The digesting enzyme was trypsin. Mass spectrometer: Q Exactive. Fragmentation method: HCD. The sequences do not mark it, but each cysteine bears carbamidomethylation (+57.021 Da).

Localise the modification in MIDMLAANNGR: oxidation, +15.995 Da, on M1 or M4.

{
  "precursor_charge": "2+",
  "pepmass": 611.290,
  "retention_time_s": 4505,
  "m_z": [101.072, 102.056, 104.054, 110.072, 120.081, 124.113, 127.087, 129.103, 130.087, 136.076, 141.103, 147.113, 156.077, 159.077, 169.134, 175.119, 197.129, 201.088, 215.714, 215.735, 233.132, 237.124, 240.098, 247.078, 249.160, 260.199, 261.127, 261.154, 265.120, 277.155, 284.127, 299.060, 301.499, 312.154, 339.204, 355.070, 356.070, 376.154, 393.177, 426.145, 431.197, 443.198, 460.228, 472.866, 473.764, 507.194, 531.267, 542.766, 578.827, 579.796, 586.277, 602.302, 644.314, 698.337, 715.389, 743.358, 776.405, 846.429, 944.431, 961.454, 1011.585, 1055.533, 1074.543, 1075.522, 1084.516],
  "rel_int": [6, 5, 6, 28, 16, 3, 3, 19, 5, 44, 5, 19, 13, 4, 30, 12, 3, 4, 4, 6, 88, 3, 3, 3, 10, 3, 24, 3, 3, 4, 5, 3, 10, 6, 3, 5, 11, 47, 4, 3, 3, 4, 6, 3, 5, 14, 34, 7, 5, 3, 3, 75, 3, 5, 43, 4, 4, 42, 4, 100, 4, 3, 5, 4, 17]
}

When tested against b3 at 376.154, y8 at 846.429 and y9 at 961.454, the placement at M1 holds and the placement at M4 does not. Site = M1; peptide = M(+15.99)IDMLAANNGR.

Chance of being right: 99%
Peak identities:
  175.119 y1
  460.228 y4
  531.267 y5
  602.302 y6
  715.389 y7
  846.429 y8
  961.454 y9
  1074.543 y10
  261.127 b2
  376.154 b3
  507.194 b4
  443.198 y4-NH3
  944.431 y9-NH3
  197.129 b2-CH4SO
  312.154 b3-CH4SO
  233.132 a2
  431.197 internal DMLA
  104.054 immonium M